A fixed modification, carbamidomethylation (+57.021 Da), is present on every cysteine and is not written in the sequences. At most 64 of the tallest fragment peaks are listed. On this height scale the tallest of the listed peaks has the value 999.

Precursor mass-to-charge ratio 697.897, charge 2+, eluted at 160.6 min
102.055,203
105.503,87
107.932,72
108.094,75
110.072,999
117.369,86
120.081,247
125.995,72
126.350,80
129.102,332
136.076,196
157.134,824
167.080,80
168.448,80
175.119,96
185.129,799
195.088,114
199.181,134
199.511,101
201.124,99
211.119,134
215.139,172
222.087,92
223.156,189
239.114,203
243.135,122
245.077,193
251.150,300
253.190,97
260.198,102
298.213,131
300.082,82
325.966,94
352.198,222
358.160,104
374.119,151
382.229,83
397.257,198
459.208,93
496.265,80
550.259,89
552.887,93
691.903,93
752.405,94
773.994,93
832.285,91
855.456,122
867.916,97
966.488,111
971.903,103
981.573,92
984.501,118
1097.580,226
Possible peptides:
1) IAILEDELTHLK (secure, 99%)
Chemical formula: C63H107N15O20
Theoretical neutral mass: 1393.7817 Da
Share of listed intensity explained: 67%
Protein: TAR DNA-binding protein 43 N-terminal domain-containing protein (Bm9363, A0A4E9F1C6)
Protein positions: 1475-1486
What each peak is: imm E 102.055, imm H 110.072, y1-H2O 129.102, a2 157.134, b2 185.129, internal TH-CO 211.119, internal LT 215.139, internal HL-CO 223.156, internal TH 239.114, internal LE 243.135, internal ED 245.077, internal HL 251.150, y2 260.198, b3 298.213, internal LTH 352.198, internal LED 358.160, internal EDE 374.119, y3 397.257, internal DELT 459.208, y7 855.456, y8-H2O 966.488, y8 984.501, y9 1097.580

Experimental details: The specimen is from Brugia malayi. Sample details: material: whole worms; time: adult male; treatment: PNGase F deglycosylation in 18O water; extract: total tryptic peptides (no enrichment). Digest: trypsin. Analysis was carried out on Q Exactive.